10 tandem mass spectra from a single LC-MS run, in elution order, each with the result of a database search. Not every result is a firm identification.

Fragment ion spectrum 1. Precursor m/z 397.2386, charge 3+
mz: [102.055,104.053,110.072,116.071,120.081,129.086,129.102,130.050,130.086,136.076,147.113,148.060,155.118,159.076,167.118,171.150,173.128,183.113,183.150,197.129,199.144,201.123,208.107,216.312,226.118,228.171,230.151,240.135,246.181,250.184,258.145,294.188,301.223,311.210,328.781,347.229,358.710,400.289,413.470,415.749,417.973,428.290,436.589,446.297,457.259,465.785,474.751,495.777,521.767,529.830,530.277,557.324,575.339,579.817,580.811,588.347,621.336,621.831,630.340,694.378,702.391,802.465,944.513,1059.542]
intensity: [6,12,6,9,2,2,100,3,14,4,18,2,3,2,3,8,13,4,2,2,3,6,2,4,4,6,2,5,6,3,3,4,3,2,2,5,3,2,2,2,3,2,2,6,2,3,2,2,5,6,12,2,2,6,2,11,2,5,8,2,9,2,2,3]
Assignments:
mz,ion
129.102,y1-H2O+
147.113,y1+
130.086,y1-NH3+
104.053,M immonium
529.830,y9++
102.055,E immonium
446.297,y4+
246.181,y2+
228.171,y2-H2O+
347.229,y3+
465.785,y8++
575.339,y5+
802.465,y7+
557.324,y5-H2O+
944.513,b8+
428.290,y4-H2O+
Match: MKKNLEVTVK, 99%
Precursor mass error: +3.3 ppm
Bonds covered: 8 of 9
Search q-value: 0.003
Order not shown by the fragments: N4-L5

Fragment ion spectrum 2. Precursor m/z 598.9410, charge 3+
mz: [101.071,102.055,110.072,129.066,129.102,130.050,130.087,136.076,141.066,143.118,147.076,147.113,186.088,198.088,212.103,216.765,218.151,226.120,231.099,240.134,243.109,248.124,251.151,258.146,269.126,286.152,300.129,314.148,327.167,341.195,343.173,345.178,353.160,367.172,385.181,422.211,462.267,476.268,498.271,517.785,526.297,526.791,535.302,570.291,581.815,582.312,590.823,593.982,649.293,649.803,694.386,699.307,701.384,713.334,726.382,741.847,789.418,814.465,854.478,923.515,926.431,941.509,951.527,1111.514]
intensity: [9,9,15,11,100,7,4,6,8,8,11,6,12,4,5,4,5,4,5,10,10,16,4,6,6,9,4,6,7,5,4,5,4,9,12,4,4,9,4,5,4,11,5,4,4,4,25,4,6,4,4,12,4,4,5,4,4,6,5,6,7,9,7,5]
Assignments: none made
Match: unknown

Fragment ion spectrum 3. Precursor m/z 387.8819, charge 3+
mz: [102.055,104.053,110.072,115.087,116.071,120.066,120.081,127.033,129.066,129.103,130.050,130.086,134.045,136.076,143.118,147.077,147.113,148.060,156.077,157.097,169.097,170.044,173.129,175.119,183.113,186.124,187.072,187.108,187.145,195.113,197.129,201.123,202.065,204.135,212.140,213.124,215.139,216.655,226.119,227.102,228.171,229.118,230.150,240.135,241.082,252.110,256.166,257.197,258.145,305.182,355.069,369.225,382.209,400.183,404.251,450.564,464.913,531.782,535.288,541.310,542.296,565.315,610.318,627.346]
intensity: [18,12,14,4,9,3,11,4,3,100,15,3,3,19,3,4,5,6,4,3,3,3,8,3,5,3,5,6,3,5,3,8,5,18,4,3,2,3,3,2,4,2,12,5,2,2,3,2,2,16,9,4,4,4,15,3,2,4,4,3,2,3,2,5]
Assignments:
mz,ion
204.135,y2+
102.055,E immonium
305.182,y3+
404.251,y4+
104.053,M immonium
187.108,y2-NH3+
627.346,b6+
535.288,y5+
228.171,b2+
382.209,precursor-NH3+++
531.782,y10++
186.124,y2-H2O+
610.318,b6-NH3+
Match: VKVGNEMVTKG, 99%
Precursor mass error: +1.3 ppm
Bonds covered: 6 of 10
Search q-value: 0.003
Order not shown by the fragments: V3-E6, K10-G11

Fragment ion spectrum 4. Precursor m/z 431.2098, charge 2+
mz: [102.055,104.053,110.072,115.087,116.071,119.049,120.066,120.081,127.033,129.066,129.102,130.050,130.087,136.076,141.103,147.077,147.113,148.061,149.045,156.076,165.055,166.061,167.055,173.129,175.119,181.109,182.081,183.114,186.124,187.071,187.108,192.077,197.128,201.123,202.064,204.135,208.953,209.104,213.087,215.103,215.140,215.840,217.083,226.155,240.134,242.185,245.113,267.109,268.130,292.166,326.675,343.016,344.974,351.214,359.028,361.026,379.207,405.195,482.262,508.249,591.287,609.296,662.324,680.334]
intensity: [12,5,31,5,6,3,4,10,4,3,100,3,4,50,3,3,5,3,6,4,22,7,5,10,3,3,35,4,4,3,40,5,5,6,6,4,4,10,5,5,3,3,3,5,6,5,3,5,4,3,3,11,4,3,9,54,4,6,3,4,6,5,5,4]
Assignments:
mz,ion
136.076,Y immonium
182.081,y1+
110.072,H immonium
102.055,E immonium
591.287,b6-H2O+
609.296,b6+
662.324,b7-H2O+
508.249,b5+
379.207,b4+
680.334,b7+
129.066,b2+
351.214,a4+
Match: AGIHETAY, 80%

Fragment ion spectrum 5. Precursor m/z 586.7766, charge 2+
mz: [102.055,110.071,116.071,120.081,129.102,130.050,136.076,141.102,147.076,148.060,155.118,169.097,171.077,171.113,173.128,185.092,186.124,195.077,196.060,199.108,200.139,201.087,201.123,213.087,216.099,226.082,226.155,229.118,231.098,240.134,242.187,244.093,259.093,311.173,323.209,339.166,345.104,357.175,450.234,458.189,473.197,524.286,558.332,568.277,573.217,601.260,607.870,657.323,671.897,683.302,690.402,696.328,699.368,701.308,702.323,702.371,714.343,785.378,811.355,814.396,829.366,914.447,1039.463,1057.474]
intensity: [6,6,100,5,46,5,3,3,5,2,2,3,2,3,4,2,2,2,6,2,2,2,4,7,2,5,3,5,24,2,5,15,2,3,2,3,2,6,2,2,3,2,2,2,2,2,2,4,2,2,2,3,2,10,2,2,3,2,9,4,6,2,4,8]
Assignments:
mz,ion
116.071,y1+
231.098,y2+
244.093,b2+
811.355,b8-H2O+
1057.474,b10+
213.087,y2-H2O+
357.175,b3+
829.366,b8+
102.055,a1+
226.082,b2-H2O+
242.187,internal LK
229.118,internal DL
1039.463,b10-H2O+
201.123,internal DL-CO
714.343,b7+
339.166,b3-H2O+
696.328,b7-H2O+
186.124,internal KG
345.104,internal GGDD
216.099,a2+
524.286,b5-H2O+
Match: ENLKGGDDLDP, 98%
Precursor mass error: +2.5 ppm
Bonds covered: 6 of 10
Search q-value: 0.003
Order not shown by the fragments: E1-N2, K4-D7

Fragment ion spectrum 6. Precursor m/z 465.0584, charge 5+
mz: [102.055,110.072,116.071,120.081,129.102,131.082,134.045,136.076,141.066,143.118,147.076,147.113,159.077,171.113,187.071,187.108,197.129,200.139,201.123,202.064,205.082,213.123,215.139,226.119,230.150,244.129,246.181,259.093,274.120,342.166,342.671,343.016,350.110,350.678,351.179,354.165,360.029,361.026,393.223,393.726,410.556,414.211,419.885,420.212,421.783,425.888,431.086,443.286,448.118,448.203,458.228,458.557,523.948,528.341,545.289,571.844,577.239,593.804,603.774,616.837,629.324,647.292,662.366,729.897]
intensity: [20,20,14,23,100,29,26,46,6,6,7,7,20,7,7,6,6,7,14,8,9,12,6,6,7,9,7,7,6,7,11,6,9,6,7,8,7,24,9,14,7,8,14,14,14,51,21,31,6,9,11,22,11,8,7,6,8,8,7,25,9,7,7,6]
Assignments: none made
Match: unassigned

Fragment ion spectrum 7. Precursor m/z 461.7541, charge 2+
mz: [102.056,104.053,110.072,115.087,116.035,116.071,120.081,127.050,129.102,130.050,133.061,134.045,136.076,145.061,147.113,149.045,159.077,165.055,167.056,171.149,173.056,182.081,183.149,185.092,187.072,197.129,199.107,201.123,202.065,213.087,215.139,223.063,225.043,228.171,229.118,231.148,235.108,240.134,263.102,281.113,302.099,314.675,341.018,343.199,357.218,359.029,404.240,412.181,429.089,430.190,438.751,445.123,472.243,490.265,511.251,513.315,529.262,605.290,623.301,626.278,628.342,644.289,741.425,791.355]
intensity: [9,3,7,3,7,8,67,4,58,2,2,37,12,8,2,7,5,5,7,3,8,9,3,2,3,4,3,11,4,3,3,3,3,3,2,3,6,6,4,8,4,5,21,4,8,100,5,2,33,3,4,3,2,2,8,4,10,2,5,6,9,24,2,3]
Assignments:
mz,ion
136.076,Y immonium
201.123,a2+
628.342,b5+
182.081,y1+
314.675,b5++
404.240,y6++
513.315,b4+
741.425,b6+
229.118,b2+
Match: DIRKDLY, 60%

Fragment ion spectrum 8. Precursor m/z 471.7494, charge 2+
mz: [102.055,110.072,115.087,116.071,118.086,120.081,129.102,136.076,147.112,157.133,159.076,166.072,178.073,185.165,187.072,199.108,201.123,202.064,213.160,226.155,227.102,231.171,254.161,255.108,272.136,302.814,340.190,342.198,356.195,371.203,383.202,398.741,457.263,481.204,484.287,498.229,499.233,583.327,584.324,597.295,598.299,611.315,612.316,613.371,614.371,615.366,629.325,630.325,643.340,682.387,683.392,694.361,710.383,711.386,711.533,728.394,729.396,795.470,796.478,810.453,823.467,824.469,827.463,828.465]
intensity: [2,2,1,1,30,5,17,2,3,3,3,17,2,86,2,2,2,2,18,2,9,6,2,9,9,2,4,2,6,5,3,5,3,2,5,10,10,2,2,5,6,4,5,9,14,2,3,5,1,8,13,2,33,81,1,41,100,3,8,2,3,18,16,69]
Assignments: none made
Match: no confident match

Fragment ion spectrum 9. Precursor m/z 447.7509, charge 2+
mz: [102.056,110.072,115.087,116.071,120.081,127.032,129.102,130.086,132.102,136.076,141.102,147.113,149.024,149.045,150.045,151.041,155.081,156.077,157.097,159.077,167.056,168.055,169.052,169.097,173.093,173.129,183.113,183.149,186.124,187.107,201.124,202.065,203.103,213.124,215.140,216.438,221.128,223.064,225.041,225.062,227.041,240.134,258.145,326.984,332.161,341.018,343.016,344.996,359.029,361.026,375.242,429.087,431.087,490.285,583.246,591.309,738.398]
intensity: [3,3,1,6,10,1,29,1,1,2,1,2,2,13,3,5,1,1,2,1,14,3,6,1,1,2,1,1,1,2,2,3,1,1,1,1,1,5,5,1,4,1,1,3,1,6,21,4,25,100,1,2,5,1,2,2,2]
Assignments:
mz,ion
129.102,a2+
120.081,F immonium
102.056,E immonium
157.097,b2+
738.398,y6+
147.113,y1+
258.145,y2-H2O+
130.086,y1-NH3+
490.285,y4+
Match: GVFTTIEK, 30%

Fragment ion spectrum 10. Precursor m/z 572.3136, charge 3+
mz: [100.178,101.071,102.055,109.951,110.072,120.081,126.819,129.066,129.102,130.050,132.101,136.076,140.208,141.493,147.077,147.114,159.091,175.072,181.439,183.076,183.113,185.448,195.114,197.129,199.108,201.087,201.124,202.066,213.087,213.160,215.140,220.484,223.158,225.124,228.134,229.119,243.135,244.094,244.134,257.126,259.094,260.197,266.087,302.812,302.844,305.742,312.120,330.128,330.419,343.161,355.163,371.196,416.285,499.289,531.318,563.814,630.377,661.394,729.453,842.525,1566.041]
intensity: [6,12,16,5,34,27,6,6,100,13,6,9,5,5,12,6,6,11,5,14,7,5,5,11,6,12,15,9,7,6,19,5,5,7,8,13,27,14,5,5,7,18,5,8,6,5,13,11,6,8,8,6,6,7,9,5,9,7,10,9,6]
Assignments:
mz,ion
260.197,y2+
102.055,E immonium
147.077,a2+
101.071,Q immonium
175.072,b2+
729.453,y7+
630.377,y6+
531.318,y5+
842.525,y8+
416.285,y4+
132.101,y1+
Match: SSEVDQVQLVVDGVKL, 90%
Precursor mass error: +2.4 ppm
Bonds covered: 8 of 15
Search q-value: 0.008
Order not shown by the fragments: E3-Q8, G13-V14

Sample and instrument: Species of origin: Siniperca chuatsi. Sample conditions: material: fermented fish (Chouguiyu); treatment: spontaneous fermentation; time: 8 days fermentation; extract: peptide extract (0.01 M HCl, ethanol deproteinised). No digest: the peptides were measured without adding a protease. The measurements used Q Exactive HF as the mass spectrometer and HCD for fragmentation.